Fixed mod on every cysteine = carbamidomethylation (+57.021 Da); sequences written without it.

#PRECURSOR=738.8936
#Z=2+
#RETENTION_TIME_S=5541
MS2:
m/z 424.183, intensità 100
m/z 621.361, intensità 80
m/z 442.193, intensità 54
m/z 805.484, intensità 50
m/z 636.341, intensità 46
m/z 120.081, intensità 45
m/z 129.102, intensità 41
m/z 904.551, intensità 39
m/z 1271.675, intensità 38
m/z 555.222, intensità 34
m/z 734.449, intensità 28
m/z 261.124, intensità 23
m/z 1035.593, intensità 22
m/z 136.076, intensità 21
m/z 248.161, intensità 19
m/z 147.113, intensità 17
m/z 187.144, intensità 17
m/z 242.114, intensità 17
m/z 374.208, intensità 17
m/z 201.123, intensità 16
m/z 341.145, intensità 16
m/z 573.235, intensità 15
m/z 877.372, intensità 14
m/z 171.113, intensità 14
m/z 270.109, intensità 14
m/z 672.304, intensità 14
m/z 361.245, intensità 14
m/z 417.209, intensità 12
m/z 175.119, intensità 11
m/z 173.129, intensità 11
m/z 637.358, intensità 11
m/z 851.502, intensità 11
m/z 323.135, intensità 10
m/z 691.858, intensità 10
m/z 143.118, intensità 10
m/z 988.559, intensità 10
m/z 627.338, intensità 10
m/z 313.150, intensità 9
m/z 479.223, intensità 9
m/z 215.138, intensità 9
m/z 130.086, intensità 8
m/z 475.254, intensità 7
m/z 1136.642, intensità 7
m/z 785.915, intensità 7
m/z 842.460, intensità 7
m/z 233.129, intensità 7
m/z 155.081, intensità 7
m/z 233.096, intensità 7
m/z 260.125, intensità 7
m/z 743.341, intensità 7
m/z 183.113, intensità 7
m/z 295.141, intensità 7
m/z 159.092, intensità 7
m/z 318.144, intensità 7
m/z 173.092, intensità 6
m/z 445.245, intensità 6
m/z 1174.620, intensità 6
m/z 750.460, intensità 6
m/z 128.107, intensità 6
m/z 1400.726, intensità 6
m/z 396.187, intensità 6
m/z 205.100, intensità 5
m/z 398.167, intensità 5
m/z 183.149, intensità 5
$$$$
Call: (pyro)-QASATMVALPYITK
P(correct): 99%
Calculated monoisotopic mass: 1475.7694 Da
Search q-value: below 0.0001
Species: Dicentrarchus labrax
Residues whose order the peaks leave open: Q1-S3, P10-Y11
Peaks accounted for: 129.102 y1-H2O; 130.086 y1-NH3; 136.076 imm(Y); 143.118 int. VA-CO; 147.113 y1; 155.081 a2; 171.113 int. VA; 173.092 int. AT; 187.144 int. IT-CO; 205.100 int. TM-CO; 215.138 int. IT; 233.096 int. TM; 233.129 int. PY-CO; 242.114 a3; 248.161 y2; 260.125 int. SAT; 261.124 int. PY; 270.109 b3; 313.150 a4; 323.135 b4-H2O; 341.145 b4; 361.245 y3; 374.208 int. LPY; 424.183 b5-H2O; 442.193 b5; 445.245 int. ALPY; 475.254 int. PYIT; 555.222 b6-H2O; 573.235 b6; 621.361 y5; 672.304 b7; 734.449 y6; 743.341 b8; 805.484 y7; 904.551 y8; 1035.593 y9; 1136.642 y10
Looks chimeric with: VTFSVLGLEPGEHTLTFTLR (3+), giving 175.119 y1; 201.123 b2; 851.502 y7; 988.559 y8; 1174.620 y10; 1271.675 y11; 1400.726 y12

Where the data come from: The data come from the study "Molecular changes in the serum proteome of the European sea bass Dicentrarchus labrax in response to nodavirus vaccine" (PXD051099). The sample under study is from Dicentrarchus labrax. The sample: material: blood serum. Enzyme: trypsin. Instrument: Orbitrap Exploris 480.